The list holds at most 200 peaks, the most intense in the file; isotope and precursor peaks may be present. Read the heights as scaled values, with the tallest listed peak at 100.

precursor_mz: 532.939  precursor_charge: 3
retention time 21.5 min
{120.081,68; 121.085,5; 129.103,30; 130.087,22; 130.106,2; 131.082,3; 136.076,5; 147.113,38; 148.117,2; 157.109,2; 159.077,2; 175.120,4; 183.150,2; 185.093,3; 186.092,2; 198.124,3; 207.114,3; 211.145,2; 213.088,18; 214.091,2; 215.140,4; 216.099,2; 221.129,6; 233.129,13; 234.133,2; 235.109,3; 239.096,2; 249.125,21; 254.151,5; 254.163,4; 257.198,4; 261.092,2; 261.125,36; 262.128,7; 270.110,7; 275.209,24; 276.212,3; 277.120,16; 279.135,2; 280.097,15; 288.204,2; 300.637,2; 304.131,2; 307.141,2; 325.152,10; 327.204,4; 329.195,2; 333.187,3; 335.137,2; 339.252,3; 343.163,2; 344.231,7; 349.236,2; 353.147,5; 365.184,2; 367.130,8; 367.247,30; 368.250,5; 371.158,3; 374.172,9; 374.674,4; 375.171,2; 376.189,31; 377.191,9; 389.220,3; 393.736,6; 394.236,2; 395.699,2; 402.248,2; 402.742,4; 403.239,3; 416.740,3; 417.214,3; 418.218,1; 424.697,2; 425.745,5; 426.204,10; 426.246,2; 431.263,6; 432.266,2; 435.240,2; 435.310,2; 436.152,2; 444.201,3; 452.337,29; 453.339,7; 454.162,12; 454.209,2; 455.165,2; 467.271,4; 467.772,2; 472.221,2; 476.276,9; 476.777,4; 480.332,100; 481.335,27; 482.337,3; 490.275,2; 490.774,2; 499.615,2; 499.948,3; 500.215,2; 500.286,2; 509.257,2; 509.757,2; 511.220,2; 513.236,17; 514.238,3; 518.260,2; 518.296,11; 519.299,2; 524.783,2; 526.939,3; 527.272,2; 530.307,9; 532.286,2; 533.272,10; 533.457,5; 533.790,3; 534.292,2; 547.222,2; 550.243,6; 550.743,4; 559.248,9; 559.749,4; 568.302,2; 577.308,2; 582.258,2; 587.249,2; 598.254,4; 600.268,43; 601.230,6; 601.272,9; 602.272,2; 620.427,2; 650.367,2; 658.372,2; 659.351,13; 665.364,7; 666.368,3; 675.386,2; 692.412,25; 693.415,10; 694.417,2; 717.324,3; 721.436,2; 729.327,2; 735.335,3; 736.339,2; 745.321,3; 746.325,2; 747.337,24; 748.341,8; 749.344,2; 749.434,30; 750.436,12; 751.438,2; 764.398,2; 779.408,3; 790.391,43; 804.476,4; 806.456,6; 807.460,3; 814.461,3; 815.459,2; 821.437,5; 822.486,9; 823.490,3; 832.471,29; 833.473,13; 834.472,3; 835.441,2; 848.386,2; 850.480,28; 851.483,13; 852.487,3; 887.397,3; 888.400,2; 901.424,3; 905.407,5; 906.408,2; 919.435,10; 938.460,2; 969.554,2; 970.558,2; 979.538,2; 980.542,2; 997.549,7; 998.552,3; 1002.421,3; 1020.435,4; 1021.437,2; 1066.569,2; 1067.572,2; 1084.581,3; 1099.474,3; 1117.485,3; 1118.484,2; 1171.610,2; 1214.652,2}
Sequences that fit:
#1 RPLLPDGTFSSC[+47.9847]KK [0.90]
Cleavages seen: 12 of 13; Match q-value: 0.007; From protein: Histone-lysine N-methyltransferase SETD5 (SETD5, Q9C0A6); Neutral mass: 1595.795 Da; Order not shown by the fragments: R1-P2
Annotation:
147.11 y1
275.21 y2
426.20 y3
513.24 y4
600.27 y5
300.64 y5^2
747.34 y6
374.17 y6^2
848.39 y7
424.70 y7^2
905.41 y8
1020.44 y9
1117.49 y10
559.25 y10^2
254.16 b2
367.25 b3
480.33 b4
692.41 b6
749.43 b7
850.48 b8
425.75 b8^2
997.55 b9
1084.58 b10
1171.61 b11
129.10 y1-H2O
130.09 y1-NH3
257.20 y2-H2O
582.26 y5-H2O
729.33 y6-H2O
887.40 y8-H2O
444.20 y8-H2O^2
1002.42 y9-H2O
1099.47 y10-H2O
550.24 y10-H2O^2
349.24 b3-H2O
175.12 b3-H2O^2
675.39 b6-NH3
832.47 b8-H2O
416.74 b8-H2O^2
979.54 b9-H2O
490.28 b9-H2O^2
1066.57 b10-H2O
577.31 b11-H2O^2
339.25 a3
452.34 a4
721.44 a7
822.49 a8
969.55 a9
526.94 precursor-H2O^3
131.08 GT-CO internal
159.08 GT internal
183.15 PL-CO internal
185.09 PD-CO internal
207.11 FS-CO internal
211.15 PL internal
213.09 PD internal
221.13 TF-CO internal
235.11 FS internal
249.13 TF internal
270.11 PDG internal
280.10 C[+47.9847]K internal
367.13 SC[+47.9847]K internal
371.16 PDGT internal
454.16 SSC[+47.9847]K internal
120.08 imm(F)
121.09 imm(F) isotope
130.11 y1-H2O isotope
148.12 y1 isotope
214.09 PD internal isotope
276.21 y2 isotope
368.25 b3 isotope
374.67 y6^2 isotope
426.25 b8^2 isotope
453.34 a4 isotope
455.17 SSC[+47.9847]K internal isotope
481.34 b4 isotope
482.34 b4 2nd isotope
490.77 b9-H2O^2 isotope
514.24 y4 isotope
527.27 precursor-H2O^3 isotope
550.74 y10-H2O^2 isotope
559.75 y10^2 isotope
601.27 y5 isotope
602.27 y5 2nd isotope
693.42 b6 isotope
694.42 b6 2nd isotope
748.34 y6 isotope
749.34 y6 2nd isotope
750.44 b7 isotope
751.44 b7 2nd isotope
823.49 a8 isotope
833.47 b8-H2O isotope
834.47 b8-H2O 2nd isotope
851.48 b8 isotope
852.49 b8 2nd isotope
888.40 y8-H2O isotope
906.41 y8 isotope
970.56 a9 isotope
980.54 b9-H2O isotope
998.55 b9 isotope
1021.44 y9 isotope
1067.57 b10-H2O isotope
1118.48 y10 isotope

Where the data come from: The sample was taken from Homo sapiens. Experimental condition: strain: HEK293T; material: cells, anti-FLAG immunoprecipitate (SETD5 gel band); genotype: Flag-SETD5 and OGT overexpression; treatment: Thiamet-G (OGA inhibitor); extract: anti-FLAG immunoprecipitation, in-gel tryptic digest. Digestion: trypsin. Measured on Orbitrap Fusion Lumos (HCD).